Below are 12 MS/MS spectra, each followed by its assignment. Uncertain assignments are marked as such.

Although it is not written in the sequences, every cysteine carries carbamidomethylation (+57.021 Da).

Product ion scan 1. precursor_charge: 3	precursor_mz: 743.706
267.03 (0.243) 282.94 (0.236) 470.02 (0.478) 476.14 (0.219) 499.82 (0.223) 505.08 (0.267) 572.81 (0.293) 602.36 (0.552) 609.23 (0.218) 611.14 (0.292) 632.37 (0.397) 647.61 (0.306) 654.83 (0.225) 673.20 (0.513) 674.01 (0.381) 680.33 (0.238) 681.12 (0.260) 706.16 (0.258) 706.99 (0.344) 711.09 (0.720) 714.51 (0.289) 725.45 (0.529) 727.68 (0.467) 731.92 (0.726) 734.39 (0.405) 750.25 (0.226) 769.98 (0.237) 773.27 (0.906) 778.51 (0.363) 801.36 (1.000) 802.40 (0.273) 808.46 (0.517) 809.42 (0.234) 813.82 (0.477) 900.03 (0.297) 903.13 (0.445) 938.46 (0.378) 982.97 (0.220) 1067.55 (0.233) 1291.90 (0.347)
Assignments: 470.02 y12++, 602.36 y8, 647.61 b20+++, 673.20 y9, 680.33 b6, 711.09 y16++, 714.51 b12++, 778.51 b14++, 801.36 y11, 802.40 y11 M+1, 808.46 b7, 809.42 b7 M+1, 813.82 b15++, 938.46 y12, 1067.55 y13
Shortlist:
1) RPQVAQQPQQEHGAAGGGAAGGR at M+1 (probable)
Bonds covered: 8 of 22

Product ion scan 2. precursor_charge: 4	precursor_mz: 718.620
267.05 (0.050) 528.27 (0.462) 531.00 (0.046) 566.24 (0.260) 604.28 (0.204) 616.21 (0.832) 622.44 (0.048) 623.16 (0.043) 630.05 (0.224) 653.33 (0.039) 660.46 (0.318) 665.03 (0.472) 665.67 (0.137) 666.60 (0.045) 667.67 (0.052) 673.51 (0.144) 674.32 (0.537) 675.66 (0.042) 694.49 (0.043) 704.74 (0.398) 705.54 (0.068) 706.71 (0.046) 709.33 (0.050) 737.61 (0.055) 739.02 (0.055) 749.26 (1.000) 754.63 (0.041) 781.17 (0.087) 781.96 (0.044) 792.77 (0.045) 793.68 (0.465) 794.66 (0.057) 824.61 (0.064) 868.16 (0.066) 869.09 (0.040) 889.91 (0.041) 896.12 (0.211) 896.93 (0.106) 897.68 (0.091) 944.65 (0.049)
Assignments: 781.17 y18++, 868.16 y20++
Shortlist:
1) ALANKPAPDAGAGSSSSSSGAGAGGSKPAPSKK at M+3 (uncertain)

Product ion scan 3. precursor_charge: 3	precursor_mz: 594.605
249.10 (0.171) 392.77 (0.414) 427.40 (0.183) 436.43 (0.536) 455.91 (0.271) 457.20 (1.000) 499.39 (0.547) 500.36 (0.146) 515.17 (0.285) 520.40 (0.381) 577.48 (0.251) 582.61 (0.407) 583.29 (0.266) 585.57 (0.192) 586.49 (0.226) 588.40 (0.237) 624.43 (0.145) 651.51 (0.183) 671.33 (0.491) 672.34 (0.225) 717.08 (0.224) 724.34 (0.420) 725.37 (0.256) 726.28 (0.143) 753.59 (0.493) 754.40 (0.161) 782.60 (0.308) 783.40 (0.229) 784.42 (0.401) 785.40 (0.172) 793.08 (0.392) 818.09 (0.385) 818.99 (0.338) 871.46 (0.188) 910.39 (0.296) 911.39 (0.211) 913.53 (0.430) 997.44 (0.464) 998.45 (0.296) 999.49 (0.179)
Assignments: 392.77 b7++, 427.40 b8-H2O++, 436.43 b8++, 455.91 y7++, 499.39 y8++, 520.40 b9-H2O++, 588.40 prec-H2O+++, 651.51 b11++, 671.33 b6, 672.34 b6 M+1, 717.08 b12++, 724.34 y6, 725.37 y6 M+1, 782.60 b13++, 784.42 b7, 785.40 b7 M+1, 818.09 b14++, 871.46 b8, 910.39 y7, 911.39 y7 M+1, 997.44 y8, 998.45 y8 M+1
Shortlist:
1) RAEEQGLSWDEMMAK at M+1 (secure)
Bonds covered: 8 of 14

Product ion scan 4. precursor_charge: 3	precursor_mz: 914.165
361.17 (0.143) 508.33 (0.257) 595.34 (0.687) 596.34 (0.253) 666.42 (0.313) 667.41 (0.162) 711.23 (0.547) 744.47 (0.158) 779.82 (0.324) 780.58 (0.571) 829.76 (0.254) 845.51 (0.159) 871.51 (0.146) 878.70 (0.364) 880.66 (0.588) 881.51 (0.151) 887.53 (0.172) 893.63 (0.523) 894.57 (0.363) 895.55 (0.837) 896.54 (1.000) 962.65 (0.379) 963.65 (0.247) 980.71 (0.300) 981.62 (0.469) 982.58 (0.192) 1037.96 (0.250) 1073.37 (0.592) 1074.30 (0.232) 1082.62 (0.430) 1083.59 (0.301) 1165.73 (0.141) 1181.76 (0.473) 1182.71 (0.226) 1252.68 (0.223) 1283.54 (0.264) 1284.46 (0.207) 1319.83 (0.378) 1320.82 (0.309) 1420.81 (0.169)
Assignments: 361.17 y2, 508.33 y3, 595.34 y4, 596.34 y4 M+1, 666.42 y5, 711.23 y13++, 744.47 b15++, 779.82 b16++, 780.58 b7, 829.76 b17++, 880.66 y17++, 893.63 b8, 894.57 y7, 962.65 b9-H2O, 963.65 b9-H2O M+1, 980.71 b9 or y19++, 981.62 y8, 982.58 y8 M+1, 1037.96 b21++, 1073.37 b22++, 1082.62 y9, 1083.59 y9 M+1, 1181.76 y10, 1182.71 y10 M+1, 1252.68 y11, 1283.54 b25++, 1319.83 b13, 1320.82 b13 M+1, 1420.81 y13
Shortlist:
1) IPLTLELLSPGGQPAAVTSDLASFWR at M+1 (secure)
Bonds covered: 14 of 25

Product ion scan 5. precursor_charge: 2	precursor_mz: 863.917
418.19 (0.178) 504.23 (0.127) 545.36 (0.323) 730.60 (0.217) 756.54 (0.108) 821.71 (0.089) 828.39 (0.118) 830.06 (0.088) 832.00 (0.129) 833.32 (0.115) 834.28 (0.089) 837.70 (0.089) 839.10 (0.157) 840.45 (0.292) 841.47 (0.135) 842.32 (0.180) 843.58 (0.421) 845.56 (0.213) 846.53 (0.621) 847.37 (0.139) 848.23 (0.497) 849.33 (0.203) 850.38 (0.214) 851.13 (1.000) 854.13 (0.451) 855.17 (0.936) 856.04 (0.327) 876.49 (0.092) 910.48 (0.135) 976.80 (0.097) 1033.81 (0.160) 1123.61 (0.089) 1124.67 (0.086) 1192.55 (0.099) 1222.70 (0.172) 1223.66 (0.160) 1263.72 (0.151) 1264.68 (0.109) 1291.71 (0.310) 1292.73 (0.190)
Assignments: 418.19 y3-NH3, 504.23 b4, 850.38 y7, 854.13 prec-H2O++, 876.49 b8, 1123.61 y10, 1192.55 b11, 1222.70 y11, 1223.66 y11 M+1, 1291.71 b12, 1292.73 b12 M+1
Shortlist:
1) RMSEVGSESTQVPYR at M+1 (probable)
Bonds covered: 5 of 14

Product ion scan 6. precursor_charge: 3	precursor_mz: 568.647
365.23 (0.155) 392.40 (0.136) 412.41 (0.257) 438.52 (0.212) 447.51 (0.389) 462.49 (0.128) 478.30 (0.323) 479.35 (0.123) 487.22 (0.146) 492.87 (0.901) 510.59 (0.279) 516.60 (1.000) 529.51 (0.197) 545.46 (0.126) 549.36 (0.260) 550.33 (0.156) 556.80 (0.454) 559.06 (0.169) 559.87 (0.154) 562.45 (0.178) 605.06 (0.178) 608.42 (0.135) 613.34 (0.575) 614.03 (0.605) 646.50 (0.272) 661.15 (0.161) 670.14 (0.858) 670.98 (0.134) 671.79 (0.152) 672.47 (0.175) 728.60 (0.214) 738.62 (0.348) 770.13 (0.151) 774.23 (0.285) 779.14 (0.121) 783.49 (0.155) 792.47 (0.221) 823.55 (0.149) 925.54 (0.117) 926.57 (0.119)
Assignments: 365.23 b4, 392.40 y7++, 478.30 b5, 479.35 b5 M+1, 492.87 y14+++, 516.60 y15+++, 529.51 b11++, 545.46 y5, 549.36 b6 or y10++, 562.45 prec-H2O+++, 613.34 y12++, 646.50 y6, 670.14 y13++, 671.79 b14++, 728.60 b15++, 738.62 y14++, 770.13 b16-H2O++, 774.23 y15++, 779.14 b16++, 783.49 y7, 792.47 b9, 823.55 y16++
Shortlist:
1) GVAHIAGGEQHTLALTK at M+1 (secure)
Bonds covered: 12 of 16

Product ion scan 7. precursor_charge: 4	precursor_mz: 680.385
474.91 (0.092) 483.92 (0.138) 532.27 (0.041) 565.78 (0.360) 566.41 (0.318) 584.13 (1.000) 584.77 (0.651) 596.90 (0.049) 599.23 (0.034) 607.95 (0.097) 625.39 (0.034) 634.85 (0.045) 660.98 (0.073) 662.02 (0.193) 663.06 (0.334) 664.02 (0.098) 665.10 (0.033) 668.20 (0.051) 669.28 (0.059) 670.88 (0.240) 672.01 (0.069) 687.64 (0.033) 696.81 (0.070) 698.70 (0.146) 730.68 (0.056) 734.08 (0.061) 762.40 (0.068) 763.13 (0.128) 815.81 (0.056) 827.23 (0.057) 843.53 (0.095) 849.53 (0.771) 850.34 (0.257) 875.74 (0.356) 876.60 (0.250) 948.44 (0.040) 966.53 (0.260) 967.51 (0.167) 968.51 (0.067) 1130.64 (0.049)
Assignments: 483.92 b10++ or y15-H2O+++, 532.27 b11++, 584.13 y18+++, 596.90 b12++, 607.95 y19+++, 660.98 b14++, 663.06 y13++, 669.28 y21+++, 698.70 y14++, 762.40 y16++, 827.23 y17++, 849.53 y26+++, 875.74 y18++, 948.44 b10-H2O, 966.53 b10, 967.51 b10 M+1
Shortlist:
1) AVTVRPSPSAPEGAAGAVLPLKEVATAR at M+3 (probable)
Bonds covered: 8 of 27

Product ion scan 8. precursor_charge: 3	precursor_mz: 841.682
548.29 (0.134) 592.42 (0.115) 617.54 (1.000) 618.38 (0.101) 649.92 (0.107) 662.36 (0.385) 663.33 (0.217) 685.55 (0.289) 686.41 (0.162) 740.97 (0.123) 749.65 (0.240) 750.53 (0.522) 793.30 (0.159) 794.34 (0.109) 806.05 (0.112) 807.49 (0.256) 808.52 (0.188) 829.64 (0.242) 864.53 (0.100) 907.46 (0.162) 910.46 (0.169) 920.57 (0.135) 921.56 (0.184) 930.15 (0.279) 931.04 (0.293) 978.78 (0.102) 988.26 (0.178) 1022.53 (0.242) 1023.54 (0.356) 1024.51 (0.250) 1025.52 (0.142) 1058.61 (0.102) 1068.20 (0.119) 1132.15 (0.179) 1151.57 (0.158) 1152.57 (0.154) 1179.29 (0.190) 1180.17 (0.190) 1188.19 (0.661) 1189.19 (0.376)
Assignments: 548.29 y4, 592.42 b10++, 649.92 b11++, 662.36 y5, 663.33 y5 M+1, 685.55 b12++, 793.30 y6, 806.05 y13++, 807.49 b14++, 864.53 b15++, 907.46 y7, 910.46 b8, 930.15 b16++, 1022.53 y8, 1023.54 b9, 1024.51 b9 M+1, 1151.57 y9
Shortlist:
1) SGEMYRGELCDAEDNMNCQLK at M+3 (secure)
Bonds covered: 10 of 20

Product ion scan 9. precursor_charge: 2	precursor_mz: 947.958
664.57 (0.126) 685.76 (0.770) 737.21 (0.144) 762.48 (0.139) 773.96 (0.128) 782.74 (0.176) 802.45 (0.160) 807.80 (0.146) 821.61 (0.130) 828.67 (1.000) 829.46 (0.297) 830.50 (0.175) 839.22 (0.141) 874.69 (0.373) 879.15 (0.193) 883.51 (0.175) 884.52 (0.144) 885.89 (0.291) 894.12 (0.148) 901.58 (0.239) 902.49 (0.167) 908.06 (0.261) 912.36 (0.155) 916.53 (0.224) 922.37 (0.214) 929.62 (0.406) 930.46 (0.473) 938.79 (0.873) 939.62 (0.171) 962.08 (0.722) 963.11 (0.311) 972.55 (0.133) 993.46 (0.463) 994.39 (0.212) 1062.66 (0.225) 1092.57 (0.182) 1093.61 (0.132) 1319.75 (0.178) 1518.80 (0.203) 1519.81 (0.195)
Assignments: 762.48 y7, 802.45 b7, 828.67 y15++, 874.69 b16++, 879.15 y16++, 883.51 b8-H2O, 901.58 b8, 902.49 b8 M+1, 922.37 y8, 938.79 prec-H2O++, 972.55 b9, 993.46 y9, 994.39 y9 M+1, 1092.57 y10, 1093.61 y10 M+1, 1319.75 y12, 1518.80 y14, 1519.81 y14 M+1
Shortlist:
1) HTHAQNLVACEAACIAK at M+1 (secure)
Bonds covered: 9 of 16

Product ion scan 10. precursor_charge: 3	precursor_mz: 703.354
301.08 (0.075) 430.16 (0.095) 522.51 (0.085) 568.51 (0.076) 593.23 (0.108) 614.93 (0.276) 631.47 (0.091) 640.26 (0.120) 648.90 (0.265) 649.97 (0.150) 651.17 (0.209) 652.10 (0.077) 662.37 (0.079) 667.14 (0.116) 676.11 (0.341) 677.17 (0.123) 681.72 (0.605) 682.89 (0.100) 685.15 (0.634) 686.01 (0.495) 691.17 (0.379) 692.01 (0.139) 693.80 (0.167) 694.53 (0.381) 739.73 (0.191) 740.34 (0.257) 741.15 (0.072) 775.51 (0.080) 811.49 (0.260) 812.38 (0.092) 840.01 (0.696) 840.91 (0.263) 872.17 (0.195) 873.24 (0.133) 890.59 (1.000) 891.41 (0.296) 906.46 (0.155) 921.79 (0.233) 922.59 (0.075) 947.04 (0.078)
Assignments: none
Shortlist: no confident match

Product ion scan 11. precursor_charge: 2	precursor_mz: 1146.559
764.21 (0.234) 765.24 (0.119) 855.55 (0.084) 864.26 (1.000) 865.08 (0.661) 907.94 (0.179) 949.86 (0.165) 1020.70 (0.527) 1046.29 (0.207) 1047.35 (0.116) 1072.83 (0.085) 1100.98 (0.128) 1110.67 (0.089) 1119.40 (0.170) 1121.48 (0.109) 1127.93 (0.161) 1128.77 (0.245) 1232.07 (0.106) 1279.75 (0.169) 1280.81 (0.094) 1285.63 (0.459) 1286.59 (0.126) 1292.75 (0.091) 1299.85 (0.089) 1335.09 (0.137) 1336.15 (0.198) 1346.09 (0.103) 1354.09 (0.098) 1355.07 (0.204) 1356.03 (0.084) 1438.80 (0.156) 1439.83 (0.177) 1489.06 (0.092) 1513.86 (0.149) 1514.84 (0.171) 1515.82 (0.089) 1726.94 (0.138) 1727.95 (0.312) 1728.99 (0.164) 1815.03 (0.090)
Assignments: none
Shortlist: unassigned

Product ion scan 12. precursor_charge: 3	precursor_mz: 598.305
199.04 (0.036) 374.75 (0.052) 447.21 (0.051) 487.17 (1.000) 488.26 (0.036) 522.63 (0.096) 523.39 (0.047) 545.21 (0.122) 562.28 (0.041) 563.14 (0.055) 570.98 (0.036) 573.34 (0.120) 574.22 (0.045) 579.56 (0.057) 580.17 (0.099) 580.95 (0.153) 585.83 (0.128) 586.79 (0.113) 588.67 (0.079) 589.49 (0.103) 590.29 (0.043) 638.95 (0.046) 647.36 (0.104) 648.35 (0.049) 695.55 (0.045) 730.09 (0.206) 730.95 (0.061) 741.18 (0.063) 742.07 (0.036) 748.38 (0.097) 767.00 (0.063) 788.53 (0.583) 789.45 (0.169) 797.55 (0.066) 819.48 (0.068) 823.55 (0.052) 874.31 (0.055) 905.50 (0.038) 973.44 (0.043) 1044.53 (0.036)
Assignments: 199.04 b2, 374.75 y7++, 487.17 b9++, 522.63 b10++, 573.34 b11++ or y5-NH3, 638.95 y12-H2O++, 647.36 y6, 648.35 y6 M+1, 748.38 y7, 767.00 b15++, 788.53 y15-H2O++, 797.55 y15++, 819.48 y8, 823.55 b16++, 874.31 b8, 973.44 b9, 1044.53 b10
Shortlist:
1) VVGELSCEVATGCGLLK at M+1 (probable)
Bonds covered: 7 of 16

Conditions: The biological material was derived from Chlamydomonas reinhardtii. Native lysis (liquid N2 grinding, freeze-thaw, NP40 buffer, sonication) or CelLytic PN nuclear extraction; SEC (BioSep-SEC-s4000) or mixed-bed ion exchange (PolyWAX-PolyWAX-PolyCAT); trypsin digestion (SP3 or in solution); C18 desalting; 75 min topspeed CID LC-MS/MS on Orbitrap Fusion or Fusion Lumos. The sample was digested using trypsin. Fragment masses are of low resolution, good to about 0.5 m/z.